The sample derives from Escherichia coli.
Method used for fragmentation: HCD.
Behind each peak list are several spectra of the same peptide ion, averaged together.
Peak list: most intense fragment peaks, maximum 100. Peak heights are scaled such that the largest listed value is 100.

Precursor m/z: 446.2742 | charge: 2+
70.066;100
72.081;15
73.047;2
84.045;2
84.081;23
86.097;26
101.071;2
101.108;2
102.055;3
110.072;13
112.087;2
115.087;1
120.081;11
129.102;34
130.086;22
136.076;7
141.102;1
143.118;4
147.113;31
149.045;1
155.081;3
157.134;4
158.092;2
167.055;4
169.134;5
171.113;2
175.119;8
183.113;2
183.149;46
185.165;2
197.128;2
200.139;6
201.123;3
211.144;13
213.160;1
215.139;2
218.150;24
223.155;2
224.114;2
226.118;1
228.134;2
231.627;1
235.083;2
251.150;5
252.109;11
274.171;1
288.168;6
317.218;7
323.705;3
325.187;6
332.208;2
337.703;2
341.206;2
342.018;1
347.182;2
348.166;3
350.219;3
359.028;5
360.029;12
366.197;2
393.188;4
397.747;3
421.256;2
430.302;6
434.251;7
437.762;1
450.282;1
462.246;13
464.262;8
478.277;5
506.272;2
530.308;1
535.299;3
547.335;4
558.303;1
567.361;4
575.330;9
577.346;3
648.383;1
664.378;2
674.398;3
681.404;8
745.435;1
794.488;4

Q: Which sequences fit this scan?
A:
1. PLNHLVAK (firm, 99%)

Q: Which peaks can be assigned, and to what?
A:
mz,ion
70.066,immonium P
183.149,a2
129.102,y1-H2O
147.113,y1
86.097,immonium L/I
218.150,y2
84.081,immonium K-NH3
130.086,y1-NH3
72.081,immonium V
110.072,immonium H
462.246,b4
211.144,b2
252.109,NH internal
575.330,b5
681.404,y6
464.262,NHLV internal
317.218,y3
434.251,a4
325.187,b3
200.139,y2-H2O
288.168,b5²⁺
430.302,y4
251.150,HL internal
478.277,LNHL internal
567.361,y5
547.335,a5
794.488,y7
143.118,VA-CO internal
201.123,y2-NH3
397.747,y7²⁺
674.398,b6
350.219,HLV internal
337.703,b6²⁺
223.155,HL-CO internal
224.114,NH-CO internal
101.108,immonium K
341.206,y6²⁺
421.256,HLVA internal
185.165,LV-CO internal
171.113,VA internal
664.378,y6-NH3
228.134,LN internal
231.627,b4²⁺
558.303,b5-NH3
213.160,LV internal
437.762,precursor-NH3²⁺
745.435,b7

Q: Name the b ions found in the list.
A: b2, b3, b4, b5, b6 and b7.

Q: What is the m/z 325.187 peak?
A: The peak at m/z 325.187 is assigned to b3, which represents the first 3 residues (PLN), charge 1+.